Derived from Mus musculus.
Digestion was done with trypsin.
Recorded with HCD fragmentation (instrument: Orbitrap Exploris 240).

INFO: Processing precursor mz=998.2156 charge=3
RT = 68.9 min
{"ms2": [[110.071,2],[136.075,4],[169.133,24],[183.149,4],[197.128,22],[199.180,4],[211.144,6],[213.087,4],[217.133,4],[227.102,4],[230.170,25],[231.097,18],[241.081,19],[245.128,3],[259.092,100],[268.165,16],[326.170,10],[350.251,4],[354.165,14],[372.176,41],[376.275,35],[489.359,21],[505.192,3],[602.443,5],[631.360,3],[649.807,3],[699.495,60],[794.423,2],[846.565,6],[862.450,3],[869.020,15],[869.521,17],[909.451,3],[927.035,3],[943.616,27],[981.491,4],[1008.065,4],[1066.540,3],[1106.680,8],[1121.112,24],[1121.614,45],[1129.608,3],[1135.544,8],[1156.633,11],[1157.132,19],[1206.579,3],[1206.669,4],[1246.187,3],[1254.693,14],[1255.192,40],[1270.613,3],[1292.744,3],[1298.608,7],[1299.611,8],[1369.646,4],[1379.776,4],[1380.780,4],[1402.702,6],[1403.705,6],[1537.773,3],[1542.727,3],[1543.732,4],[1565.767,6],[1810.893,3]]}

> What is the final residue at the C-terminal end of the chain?
Lysine, written K.

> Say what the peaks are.
376.275: y1 +K[+229.1629]
489.359: y2 +I
602.443: y3 +L
699.495: y4 +P
350.251: y4(2+)
846.565: y5 +F
943.616: y6 +P
1106.680: y7 +Y
1292.744: y9 +GE
1379.776: y10 +S
869.020: y11(2+) +K[+229.1629]
1008.065: y13(2+) +YD
1121.112: y15(2+) +PE
1156.633: y16(2+) +A
1254.693: y18(2+) +PV
259.092: b2 +EE
372.176: b3 +I
1246.187: y18-NH3(2+)
241.081: b2-H2O
354.165: b3-H2O
231.097: a2
169.133: PV-CO internal
183.149: IP-CO internal
197.128: PV internal
211.144: IP internal
217.133: PF-CO internal
227.102: PE internal
245.128: PF internal
268.165: PVA internal
505.192: PEYD internal
631.360: K[+229.1629]SGE internal
862.450: PEYDK[+229.1629] internal
136.075: immonium Y
230.170: whole tag
869.521: y11(2+)+i
1121.614: y15(2+)+i
1157.132: y16(2+)+i
1255.192: y18(2+)+i
1380.780: y10+i

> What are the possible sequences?
EEIIPVAPEYDK[+229.1629]SGEYPFPLIK[+229.1629] - high

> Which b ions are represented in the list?
b2 and b3.

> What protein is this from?
Medium-chain specific acyl-CoA dehydrogenase, mitochondrial (Acadm, P45952), residues 58 to 79.

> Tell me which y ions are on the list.
y1, y2, y3, y4, y5, y6, y7, y9, y10, y11, y13, y15, y16 and y18.